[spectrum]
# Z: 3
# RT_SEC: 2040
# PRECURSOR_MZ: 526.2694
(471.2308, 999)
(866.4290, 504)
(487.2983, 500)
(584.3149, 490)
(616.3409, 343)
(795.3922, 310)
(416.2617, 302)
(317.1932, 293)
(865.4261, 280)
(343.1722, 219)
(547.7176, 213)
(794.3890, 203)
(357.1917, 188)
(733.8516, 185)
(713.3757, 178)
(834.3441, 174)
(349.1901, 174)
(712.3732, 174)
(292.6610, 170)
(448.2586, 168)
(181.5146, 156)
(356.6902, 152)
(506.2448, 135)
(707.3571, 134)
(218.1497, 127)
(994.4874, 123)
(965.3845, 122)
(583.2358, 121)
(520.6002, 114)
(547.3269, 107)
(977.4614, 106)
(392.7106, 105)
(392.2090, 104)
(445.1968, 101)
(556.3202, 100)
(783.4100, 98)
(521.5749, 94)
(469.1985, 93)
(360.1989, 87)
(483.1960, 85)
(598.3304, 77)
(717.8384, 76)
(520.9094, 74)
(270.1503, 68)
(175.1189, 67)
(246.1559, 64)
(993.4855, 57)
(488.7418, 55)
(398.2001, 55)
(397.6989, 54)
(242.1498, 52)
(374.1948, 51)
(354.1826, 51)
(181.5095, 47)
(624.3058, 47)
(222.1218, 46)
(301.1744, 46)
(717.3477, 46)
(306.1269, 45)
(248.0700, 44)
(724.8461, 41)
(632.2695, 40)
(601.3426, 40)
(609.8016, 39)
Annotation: y2 218.15 | y3 349.19 | y4 448.26 | y5 547.33 | y6 707.36 | y6++ 354.18 | y7 794.39 | y7++ 397.70 | y8 865.43 | y9 993.49 | b3 343.17 | b4 471.23 | b5 584.31 | b5++ 292.66 | b6 712.37 | b6++ 356.69 | b7 783.41 | b7++ 392.21 | a5 556.32 | internal QL 242.15 | internal SC[Carbamidomethyl] 248.07 | b7++ isotope 392.71 | y7++ isotope 398.20
Rank 1: RADQLQASC[Carbamidomethyl]VVMAK 99%
Mods: carbamidomethylation on C9; Theoretical neutral mass: 1575.7861 Da; Explained intensity: 43%; Bonds covered: 10 of 13; Organism: Chlamydomonas reinhardtii; Order not fixed by the main ion series: R1-D3, A13-K14

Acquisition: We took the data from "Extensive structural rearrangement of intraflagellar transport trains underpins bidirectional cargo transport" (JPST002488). The sample comes from Chlamydomonas reinhardtii. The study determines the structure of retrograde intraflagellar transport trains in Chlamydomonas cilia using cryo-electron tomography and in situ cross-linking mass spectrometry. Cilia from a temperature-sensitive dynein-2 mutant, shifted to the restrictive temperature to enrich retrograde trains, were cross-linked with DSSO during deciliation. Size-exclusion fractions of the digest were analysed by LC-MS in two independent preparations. Recorded for this sample: strain: CC-4422 (dhc1b-3, mt+); genotype: dhc1b-3 temperature-sensitive dynein-2 heavy chain mutant; material: cilia; treatment: 34 °C for 10 hours, in situ DSSO cross-linking; medium: Tris-acetate-phosphate (TAP); extract: DSSO cross-linked peptides, size exclusion chromatography fraction; fraction: SEC B12. Protease for the digest: trypsin. For these measurements the instrument was Orbitrap Eclipse.